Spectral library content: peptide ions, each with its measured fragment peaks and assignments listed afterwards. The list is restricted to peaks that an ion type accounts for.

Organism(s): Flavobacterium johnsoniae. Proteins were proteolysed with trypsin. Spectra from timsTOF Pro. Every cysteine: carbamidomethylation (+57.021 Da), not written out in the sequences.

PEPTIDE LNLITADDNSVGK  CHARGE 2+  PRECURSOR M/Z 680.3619
211.109 : 6 "b2-NH3"
228.133 : 9 "b2"
313.225 : 4 "a3"
323.205 : 4 "b3-H2O"
341.216 : 36 "b3"
442.265 : 4 "int NLIT"
454.302 : 24 "b4"
504.277 : 4 "y5"
619.303 : 7 "y6"
626.391 : 4 "b6"
671.844 : 5 "precursor-NH3 2+"
734.326 : 14 "y7"
805.371 : 17 "y8"
906.419 : 100 "y9"
1002.491 : 4 "y10-NH3"
1019.496 : 24 "y10"
1020.502 : 29 "y10 isotope"
1132.585 : 25 "y11"
1246.637 : 4 "y12"
Conf.: near certain

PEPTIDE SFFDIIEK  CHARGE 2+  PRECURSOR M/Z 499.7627
258.149 : 2 "y2-H2O"
263.103 : 3 "int FD"
342.202 : 3 "int DII"
376.186 : 7 "int FDI"
389.241 : 7 "y3"
410.168 : 1 "int FFD"
471.246 : 4 "int DIIE"
479.197 : 1 "b4-H2O"
489.273 : 3 "int FDII"
491.259 : 2 "precursor-NH3 2+"
497.205 : 2 "b4"
502.323 : 21 "y4"
617.350 : 31 "y5"
746.404 : 2 "y6-H2O"
764.417 : 100 "y6"
911.485 : 2 "y7"
Conf.: near certain

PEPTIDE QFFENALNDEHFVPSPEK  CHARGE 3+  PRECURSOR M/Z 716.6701
373.202 : 30 "y3"
391.159 : 9 "int FEN"
423.205 : 47 "b3"
470.751 : 15 "y8 2+"
534.228 : 9 "b4-H2O"
535.218 : 12 "b4-NH3"
557.291 : 100 "y5"
649.259 : 11 "b5-NH3"
649.809 : 13 "y11 2+"
656.360 : 34 "y6"
720.297 : 36 "b6-NH3"
798.890 : 68 "y14 2+"
803.426 : 13 "y7"
863.408 : 28 "y15 2+"
936.947 : 49 "b16 2+"
1411.687 : 94 "y12"
1482.725 : 24 "y13"
1708.802 : 35 "y15-NH3"
Conf.: near certain

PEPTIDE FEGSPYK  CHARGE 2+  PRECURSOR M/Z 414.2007
242.115 : 7 "int GSP"
249.126 : 11 "a2"
277.119 : 6 "b2"
310.176 : 16 "y2"
334.142 : 7 "b3"
407.229 : 82 "y3"
476.248 : 9 "y4-H2O"
533.272 : 8 "y5-H2O"
551.283 : 100 "y5"
662.310 : 23 "y6-H2O"
680.325 : 92 "y6"
Conf.: near certain